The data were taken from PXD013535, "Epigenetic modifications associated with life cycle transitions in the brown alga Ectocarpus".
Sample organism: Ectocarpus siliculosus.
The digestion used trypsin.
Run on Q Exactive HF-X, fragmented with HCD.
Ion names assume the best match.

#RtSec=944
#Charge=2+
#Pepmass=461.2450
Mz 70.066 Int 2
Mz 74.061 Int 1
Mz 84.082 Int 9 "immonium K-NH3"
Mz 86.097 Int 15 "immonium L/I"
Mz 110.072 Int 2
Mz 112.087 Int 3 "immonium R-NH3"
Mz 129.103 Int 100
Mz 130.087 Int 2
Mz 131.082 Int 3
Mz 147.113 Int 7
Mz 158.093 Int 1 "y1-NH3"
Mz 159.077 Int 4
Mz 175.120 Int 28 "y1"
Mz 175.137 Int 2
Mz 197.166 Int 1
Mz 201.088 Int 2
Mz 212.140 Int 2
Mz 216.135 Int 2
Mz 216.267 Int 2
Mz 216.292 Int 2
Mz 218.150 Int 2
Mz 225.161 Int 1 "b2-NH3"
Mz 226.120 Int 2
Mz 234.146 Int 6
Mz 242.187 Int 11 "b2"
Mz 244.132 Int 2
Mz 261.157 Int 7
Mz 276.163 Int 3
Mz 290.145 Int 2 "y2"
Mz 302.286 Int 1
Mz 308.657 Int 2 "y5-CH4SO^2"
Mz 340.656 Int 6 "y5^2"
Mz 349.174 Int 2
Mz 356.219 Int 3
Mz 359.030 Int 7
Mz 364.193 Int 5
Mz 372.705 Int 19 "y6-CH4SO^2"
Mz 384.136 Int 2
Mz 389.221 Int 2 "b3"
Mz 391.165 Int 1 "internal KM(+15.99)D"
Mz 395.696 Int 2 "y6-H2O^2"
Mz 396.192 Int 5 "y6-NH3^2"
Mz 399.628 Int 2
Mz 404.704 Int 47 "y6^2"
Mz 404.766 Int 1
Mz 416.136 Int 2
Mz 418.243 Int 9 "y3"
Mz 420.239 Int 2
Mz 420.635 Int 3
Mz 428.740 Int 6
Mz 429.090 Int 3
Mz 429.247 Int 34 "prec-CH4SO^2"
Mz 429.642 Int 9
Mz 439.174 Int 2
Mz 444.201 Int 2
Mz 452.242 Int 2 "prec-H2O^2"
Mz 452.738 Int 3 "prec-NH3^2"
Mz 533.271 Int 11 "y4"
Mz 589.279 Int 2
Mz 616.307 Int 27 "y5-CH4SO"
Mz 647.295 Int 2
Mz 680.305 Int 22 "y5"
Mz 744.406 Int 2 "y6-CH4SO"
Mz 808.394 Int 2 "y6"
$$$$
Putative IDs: {"IKM(+15.99)DKDR": "99%"}
Chemical formula: C37H68N12O13S
Monoisotopic mass: 920.4750 Da
Share of listed intensity explained: 56%
Cleavages seen: 6 of 6
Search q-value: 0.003
From protein: 50S ribosomal protein L24, chloroplastic (Esi_0091_0005, D7G8N0)
Protein positions: 134-140
Taxon: Ectocarpus siliculosus
Observed mass: 920.475 Da
Order not shown by the fragments: none